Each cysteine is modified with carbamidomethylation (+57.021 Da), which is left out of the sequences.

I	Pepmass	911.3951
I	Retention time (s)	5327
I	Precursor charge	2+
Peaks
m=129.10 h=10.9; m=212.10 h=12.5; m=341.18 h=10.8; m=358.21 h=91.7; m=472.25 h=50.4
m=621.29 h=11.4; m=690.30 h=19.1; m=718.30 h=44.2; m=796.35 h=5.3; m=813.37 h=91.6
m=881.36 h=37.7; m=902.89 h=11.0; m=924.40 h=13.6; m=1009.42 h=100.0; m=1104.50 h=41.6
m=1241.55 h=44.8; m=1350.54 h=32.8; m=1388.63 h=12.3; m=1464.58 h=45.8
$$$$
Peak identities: {"1009.42": "b9", "358.21": "y3", "813.37": "y7", "472.25": "y4", "1464.58": "b13", "1241.55": "y10", "718.30": "b7", "1104.50": "y9", "881.36": "b8", "1350.54": "b12", "690.30": "a7", "924.40": "y8-NH3", "212.10": "NP internal", "1388.63": "y11", "621.29": "y10^2", "902.89": "precursor-NH3^2", "129.10": "y1-H2O", "341.18": "y3-NH3", "796.35": "y7-NH3"}
Match: SGAAM(ox)FHYQPEDNPNK
Match probability: 0.80
Could also be: SGSAMFHYQPEDNPNK [0.05]
More than one peptide fits the precursor and some of the fragments.

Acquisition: The analysed material came from Pseudomonas putida KT2440. Recorded for this sample: strain: PaW85 (KT2440 isogenic); material: whole cells; genotype: truA deletion; medium: M9 glucose + casamino acids; time: mid-log phase. Protease: trypsin. Instrument for these spectra: LTQ Orbitrap XL.